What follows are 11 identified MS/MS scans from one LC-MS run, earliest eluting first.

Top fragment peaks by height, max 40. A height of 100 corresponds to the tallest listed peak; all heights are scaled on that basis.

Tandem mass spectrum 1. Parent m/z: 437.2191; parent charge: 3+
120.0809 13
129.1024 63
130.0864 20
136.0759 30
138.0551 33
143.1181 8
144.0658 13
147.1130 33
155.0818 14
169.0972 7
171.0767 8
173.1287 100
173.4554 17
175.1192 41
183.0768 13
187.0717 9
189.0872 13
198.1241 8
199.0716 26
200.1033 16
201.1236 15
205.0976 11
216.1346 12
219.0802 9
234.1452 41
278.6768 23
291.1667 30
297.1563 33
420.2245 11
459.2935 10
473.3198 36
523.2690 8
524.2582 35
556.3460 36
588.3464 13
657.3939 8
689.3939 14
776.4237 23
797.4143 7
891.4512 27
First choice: TVAM[+15.9949]DSTDGLKR
P(correct): 0.99
Precursor error: +0.8 ppm; Backbone bonds with an ion: 7 of 11; Stretches of unproven order: T1-V2, A3-M4, G9-K11
Fragment ions: 173.1287 (a2) | 175.1192 (y1) | 201.1236 (b2) | 473.3198 (y4) | 588.3464 (y5) | 689.3939 (y6) | 776.4237 (y7) | 891.4512 (y8)

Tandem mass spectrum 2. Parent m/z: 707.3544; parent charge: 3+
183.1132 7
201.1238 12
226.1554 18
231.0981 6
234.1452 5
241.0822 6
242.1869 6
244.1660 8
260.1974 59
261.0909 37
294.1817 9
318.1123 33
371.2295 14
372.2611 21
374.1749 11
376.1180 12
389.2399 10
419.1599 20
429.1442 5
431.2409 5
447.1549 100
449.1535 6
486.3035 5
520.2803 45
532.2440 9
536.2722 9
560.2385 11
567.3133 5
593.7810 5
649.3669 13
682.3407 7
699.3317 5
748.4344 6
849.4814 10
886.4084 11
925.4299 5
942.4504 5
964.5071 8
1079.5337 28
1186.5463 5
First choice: EEVKVDNQVDDTVYNPKK
P(correct): 0.90
Precursor error: -0.9 ppm; Backbone bonds with an ion: 8 of 17; Stretches of unproven order: E1-Q8, P16-K18
Fragment ions: 231.0981 (a2) | 241.0822 (b2-18) | 372.2611 (y3) | 486.3035 (y4) | 567.3133 (b5-18) | 649.3669 (y5) | 682.3407 (b6-18) | 748.4344 (y6) | 849.4814 (y7) | 925.4299 (b8-17) | 942.4504 (b8) | 964.5071 (y8) | 1079.5337 (y9)

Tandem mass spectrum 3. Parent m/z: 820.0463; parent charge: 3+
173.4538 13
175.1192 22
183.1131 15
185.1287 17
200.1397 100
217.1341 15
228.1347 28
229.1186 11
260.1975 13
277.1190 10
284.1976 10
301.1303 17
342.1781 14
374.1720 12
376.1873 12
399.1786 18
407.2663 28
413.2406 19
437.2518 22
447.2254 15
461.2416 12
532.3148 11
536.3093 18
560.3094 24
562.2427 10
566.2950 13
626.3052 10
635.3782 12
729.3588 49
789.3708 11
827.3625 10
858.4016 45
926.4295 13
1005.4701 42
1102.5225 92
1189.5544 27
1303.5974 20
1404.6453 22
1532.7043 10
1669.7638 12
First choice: NINFHYHQTNSPFEYEYVR
P(correct): 0.99
Precursor error: +1.3 ppm; Backbone bonds with an ion: 15 of 18; Stretches of unproven order: N1-I2, F4-H5, Y17-V18
Fragment ions: 175.1192 (y1) | 200.1397 (a2) | 228.1347 (b2) | 277.1190 (internal-FE) | 301.1303 (internal-HY) | 342.1781 (b3) | 374.1720 (internal-PFE) | 399.1786 (internal-NFH) | 437.2518 (y3) | 562.2427 (internal-NFHY) | 566.2950 (y4) | 626.3052 (b5) | 729.3588 (y5) | 789.3708 (b6) | 858.4016 (y6) | 926.4295 (b7) | 1005.4701 (y7) | 1102.5225 (y8) | 1189.5544 (y9) | 1303.5974 (y10) | 1404.6453 (y11) | 1532.7043 (y12) | 1669.7638 (y13)

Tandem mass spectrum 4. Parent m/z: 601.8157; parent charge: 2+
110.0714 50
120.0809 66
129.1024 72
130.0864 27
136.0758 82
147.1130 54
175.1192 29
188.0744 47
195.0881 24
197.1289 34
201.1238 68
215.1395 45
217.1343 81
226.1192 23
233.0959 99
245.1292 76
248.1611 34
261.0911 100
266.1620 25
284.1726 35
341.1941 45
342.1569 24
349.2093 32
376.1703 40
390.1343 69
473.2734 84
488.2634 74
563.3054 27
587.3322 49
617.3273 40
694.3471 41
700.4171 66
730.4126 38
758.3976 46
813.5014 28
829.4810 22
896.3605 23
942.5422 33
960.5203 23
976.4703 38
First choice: MEEILVFGHK
P(correct): 0.99
Precursor error: +0.3 ppm; Backbone bonds with an ion: 8 of 9; Stretches of unproven order: M1-E2
Fragment ions: 110.0714 (immonium H) | 120.0809 (immonium F) | 129.1024 (y1-18) | 130.0864 (y1-17) | 147.1130 (y1) | 195.0881 (internal-GH) | 233.0959 (a2) | 261.0911 (b2) | 266.1620 (y2-18) | 284.1726 (y2) | 341.1941 (y3) | 342.1569 (internal-FGH) | 390.1343 (b3) | 488.2634 (y4) | 587.3322 (y5) | 700.4171 (y6) | 813.5014 (y7) | 942.5422 (y8)

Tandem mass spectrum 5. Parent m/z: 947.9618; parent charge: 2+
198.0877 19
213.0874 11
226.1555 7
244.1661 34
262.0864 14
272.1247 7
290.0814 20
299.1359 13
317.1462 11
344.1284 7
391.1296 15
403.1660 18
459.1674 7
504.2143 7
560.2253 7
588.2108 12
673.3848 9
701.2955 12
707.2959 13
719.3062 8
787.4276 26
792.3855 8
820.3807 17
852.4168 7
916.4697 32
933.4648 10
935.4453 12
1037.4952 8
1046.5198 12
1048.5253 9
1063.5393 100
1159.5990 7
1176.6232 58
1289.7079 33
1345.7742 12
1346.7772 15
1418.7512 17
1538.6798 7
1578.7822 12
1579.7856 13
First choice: GSATC[+57.0215]ELIFENC[+57.0215]RIPK
P(correct): 0.99
Precursor error: +0.7 ppm; Backbone bonds with an ion: 10 of 15; Stretches of unproven order: G1-T4, C12-R13, P15-K16
Fragment ions: 198.0877 (b3-18) | 226.1555 (y2-18) | 244.1661 (y2) | 262.0864 (internal-TC[+57.0215]) | 290.0814 (internal-C[+57.0215]E) | 299.1359 (b4-18) | 317.1462 (b4) | 391.1296 (internal-TC[+57.0215]E) | 403.1660 (internal-C[+57.0215]EL) | 459.1674 (b5-18) | 504.2143 (internal-TC[+57.0215]EL) | 560.2253 (internal-ENC[+57.0215]R) | 588.2108 (b6-18) | 673.3848 (y5) | 701.2955 (b7-18) | 719.3062 (b7) | 787.4276 (y6) | 916.4697 (y7) | 1046.5198 (y8-17) | 1063.5393 (y8) | 1159.5990 (y9-17) | 1176.6232 (y9) | 1289.7079 (y10) | 1418.7512 (y11) | 1538.6798 (b13) | 1578.7822 (y12) | 1579.7856 (y12 iso1)

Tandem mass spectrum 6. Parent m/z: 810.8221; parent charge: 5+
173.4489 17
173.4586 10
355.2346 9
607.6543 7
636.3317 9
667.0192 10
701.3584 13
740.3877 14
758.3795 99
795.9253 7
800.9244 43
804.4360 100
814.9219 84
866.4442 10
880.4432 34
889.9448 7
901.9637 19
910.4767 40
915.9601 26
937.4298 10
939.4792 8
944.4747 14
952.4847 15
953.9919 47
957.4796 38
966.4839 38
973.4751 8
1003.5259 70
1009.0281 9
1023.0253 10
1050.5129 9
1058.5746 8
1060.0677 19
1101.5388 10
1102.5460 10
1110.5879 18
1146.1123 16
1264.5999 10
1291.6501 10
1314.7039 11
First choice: ERQLGMTRPAFGGNLMATIVSPDHRPQMATVRPGVMK
P(correct): 0.90
Precursor error: +1.1 ppm; Backbone bonds with an ion: 11 of 36; Stretches of unproven order: E1-G13, P22-D23, H24-R25, P26-K37
Fragment ions: 636.3317 (y17^3+) | 701.3584 (b13^2+) | 758.3795 (b14^2+) | 795.9253 (y14-17^2+) | 804.4360 (y14^2+) | 814.9219 (b15^2+) | 880.4432 (b16^2+) | 901.9637 (y16-17^2+) | 910.4767 (y16^2+) | 915.9601 (b17^2+) | 953.9919 (y17^2+) | 957.4796 (b18-18^2+) | 966.4839 (b18^2+) | 1003.5259 (y18^2+) | 1023.0253 (b19^2+) | 1060.0677 (y19^2+) | 1110.5879 (y20^2+) | 1146.1123 (y21^2+) | 1314.7039 (y12)

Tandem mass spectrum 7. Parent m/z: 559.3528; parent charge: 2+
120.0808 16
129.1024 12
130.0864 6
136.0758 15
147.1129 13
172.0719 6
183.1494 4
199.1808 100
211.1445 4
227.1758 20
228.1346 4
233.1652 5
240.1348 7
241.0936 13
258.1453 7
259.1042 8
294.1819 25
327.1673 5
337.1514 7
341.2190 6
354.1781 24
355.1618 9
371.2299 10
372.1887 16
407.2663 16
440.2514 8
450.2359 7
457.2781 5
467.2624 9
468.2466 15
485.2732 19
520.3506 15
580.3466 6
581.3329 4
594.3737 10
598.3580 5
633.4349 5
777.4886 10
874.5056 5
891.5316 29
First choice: LINGSILIFK
P(correct): 0.99
Precursor error: +0.3 ppm; Backbone bonds with an ion: 7 of 9; Stretches of unproven order: G4-S5
Fragment ions: 120.0808 (immonium F) | 129.1024 (y1-18) | 130.0864 (y1-17) | 147.1129 (y1) | 172.0719 (internal-NG) | 199.1808 (a2) | 227.1758 (b2) | 228.1346 (internal-IN) | 240.1348 (internal-GSI-18) | 241.0936 (internal-NGS-18) | 258.1453 (internal-GSI) | 259.1042 (internal-NGS) | 294.1819 (y2) | 341.2190 (b3) | 371.2299 (internal-GSIL) | 372.1887 (internal-INGS) | 407.2663 (y3) | 457.2781 (a5) | 467.2624 (b5-18) | 468.2466 (b5-17) | 485.2732 (b5) | 520.3506 (y4) | 580.3466 (b6-18) | 581.3329 (b6-17) | 598.3580 (b6) | 633.4349 (y5) | 777.4886 (y7) | 874.5056 (y8-17) | 891.5316 (y8)

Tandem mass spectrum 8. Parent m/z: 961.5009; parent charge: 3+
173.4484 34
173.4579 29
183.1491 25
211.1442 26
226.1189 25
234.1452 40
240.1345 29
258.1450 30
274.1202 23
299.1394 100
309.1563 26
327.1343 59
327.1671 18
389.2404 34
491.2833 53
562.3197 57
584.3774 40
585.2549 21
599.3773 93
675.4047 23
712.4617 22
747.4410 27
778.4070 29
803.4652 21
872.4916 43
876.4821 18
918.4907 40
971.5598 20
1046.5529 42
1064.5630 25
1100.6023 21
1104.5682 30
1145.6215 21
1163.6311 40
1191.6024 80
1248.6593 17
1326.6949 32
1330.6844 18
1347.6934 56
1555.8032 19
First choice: YYIEKPIVQGGMGVGVSWDQLAGTVSK
P(correct): 0.90
Precursor error: +4.3 ppm; Backbone bonds with an ion: 11 of 26; Stretches of unproven order: I3-G11, M12-V14, G15-V16, G23-V25, S26-K27
Fragment ions: 183.1491 (internal-PI-28) | 211.1442 (internal-PI) | 234.1452 (y2) | 240.1345 (internal-EK-18) | 258.1450 (internal-EK) | 274.1202 (internal-SW) | 299.1394 (a2) | 327.1343 (b2) | 491.2833 (y5) | 562.3197 (y6) | 675.4047 (y7) | 803.4652 (y8) | 918.4907 (y9) | 1104.5682 (y10) | 1191.6024 (y11) | 1248.6593 (b11) | 1347.6934 (y13)
Likely co-fragmented peptide: KGSIVVYESTVYPGATEEVC[+57.0215]LPILEK (3+), giving 389.2404 (y3) | 584.3774 (b6) | 599.3773 (y5) | 712.4617 (y6) | 747.4410 (b7) | 872.4916 (y7) | 876.4821 (b8) | 971.5598 (y8) | 1064.5630 (b10) | 1100.6023 (y9) | 1163.6311 (b11) | 1326.6949 (b12) | 1555.8032 (y14)

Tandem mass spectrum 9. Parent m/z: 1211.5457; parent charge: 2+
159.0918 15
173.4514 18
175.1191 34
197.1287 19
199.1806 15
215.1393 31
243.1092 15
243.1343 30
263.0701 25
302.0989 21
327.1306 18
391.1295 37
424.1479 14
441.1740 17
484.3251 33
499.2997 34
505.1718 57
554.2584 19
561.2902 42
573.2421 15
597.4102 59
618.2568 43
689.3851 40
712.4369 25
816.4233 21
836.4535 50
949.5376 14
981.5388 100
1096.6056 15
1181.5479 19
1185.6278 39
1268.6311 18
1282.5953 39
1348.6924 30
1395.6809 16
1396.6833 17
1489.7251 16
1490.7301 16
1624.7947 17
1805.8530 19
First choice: M[+15.9949]DQNIWEYDDFIFKGDELK
P(correct): 0.99
Precursor error: -2.7 ppm; Backbone bonds with an ion: 10 of 18; Stretches of unproven order: M1-D2, W6-E7, Y8-D10, G15-K19
Fragment ions: 159.0918 (immonium W) | 263.0701 (b2) | 302.0989 (internal-GDE) | 327.1306 (b3-64) | 391.1295 (b3) | 441.1740 (b4-64) | 505.1718 (b4) | 554.2584 (b5-64) | 561.2902 (y5) | 618.2568 (b5) | 689.3851 (y6) | 836.4535 (y7) | 949.5376 (y8) | 1096.6056 (y9) | 1489.7251 (y12) | 1490.7301 (y12 iso1)

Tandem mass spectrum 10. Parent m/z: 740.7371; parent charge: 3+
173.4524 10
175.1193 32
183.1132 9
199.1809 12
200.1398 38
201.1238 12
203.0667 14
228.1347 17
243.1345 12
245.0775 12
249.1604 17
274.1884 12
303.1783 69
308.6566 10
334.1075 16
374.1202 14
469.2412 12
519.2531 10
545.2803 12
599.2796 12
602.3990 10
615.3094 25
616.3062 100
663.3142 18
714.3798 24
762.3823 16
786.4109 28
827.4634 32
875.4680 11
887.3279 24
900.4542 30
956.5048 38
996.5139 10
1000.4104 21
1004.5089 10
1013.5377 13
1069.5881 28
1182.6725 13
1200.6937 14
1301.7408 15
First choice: LYGFLGLSSGVILNGLPTDQR
P(correct): 0.90
Precursor error: -2.5 ppm; Backbone bonds with an ion: 7 of 20; Stretches of unproven order: L1-I12, G15-L16, T18-D19
Fragment ions: 175.1193 (y1) | 249.1604 (a2) | 303.1783 (y2) | 308.6566 (y5^2+) | 519.2531 (y4) | 599.2796 (y5-17) | 616.3062 (y5) | 786.4109 (y7) | 900.4542 (y8) | 996.5139 (y9-17) | 1013.5377 (y9)

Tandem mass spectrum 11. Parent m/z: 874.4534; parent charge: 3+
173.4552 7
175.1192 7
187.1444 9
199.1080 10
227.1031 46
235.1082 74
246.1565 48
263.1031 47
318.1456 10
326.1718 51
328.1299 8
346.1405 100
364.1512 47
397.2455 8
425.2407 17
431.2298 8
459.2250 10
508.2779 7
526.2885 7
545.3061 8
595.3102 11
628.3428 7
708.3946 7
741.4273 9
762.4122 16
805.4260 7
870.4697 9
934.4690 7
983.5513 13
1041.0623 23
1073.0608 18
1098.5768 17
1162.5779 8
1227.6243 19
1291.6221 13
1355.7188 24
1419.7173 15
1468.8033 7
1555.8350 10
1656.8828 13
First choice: DFTIPEVVTSIKEDIELM[+15.9949]LADAR
P(correct): 0.99
Precursor error: +3.0 ppm; Backbone bonds with an ion: 11 of 22; Stretches of unproven order: D1-F2, P5-I11, D14-I15, L17-M18, L19-D21
Fragment ions: 175.1192 (y1) | 199.1080 (internal-PE-28) | 227.1031 (internal-PE) | 235.1082 (a2) | 246.1565 (y2) | 263.1031 (b2) | 326.1718 (internal-PEV) | 346.1405 (b3-18) | 364.1512 (b3) | 425.2407 (internal-PEVV) | 459.2250 (b4-18) | 526.2885 (internal-PEVVT) | 545.3061 (y5) | 628.3428 (y6-64) | 741.4273 (y7-64) | 805.4260 (y7) | 870.4697 (y8-64) | 934.4690 (y8) | 983.5513 (y9-64) | 1041.0623 (y19-64^2+) | 1073.0608 (y19^2+) | 1098.5768 (y10-64) | 1162.5779 (y10) | 1227.6243 (y11-64) | 1291.6221 (y11) | 1355.7188 (y12-64) | 1419.7173 (y12) | 1468.8033 (y13-64) | 1555.8350 (y14-64) | 1656.8828 (y15-64)

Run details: The sample derives from Fusobacterium nucleatum subsp. nucleatum ATCC 23726. The sample: strain: ATCC 23726; material: cells; genome: NZ_CP028109.1. Digestion enzyme: trypsin. Which instrument and fragmentation? Orbitrap Fusion and HCD.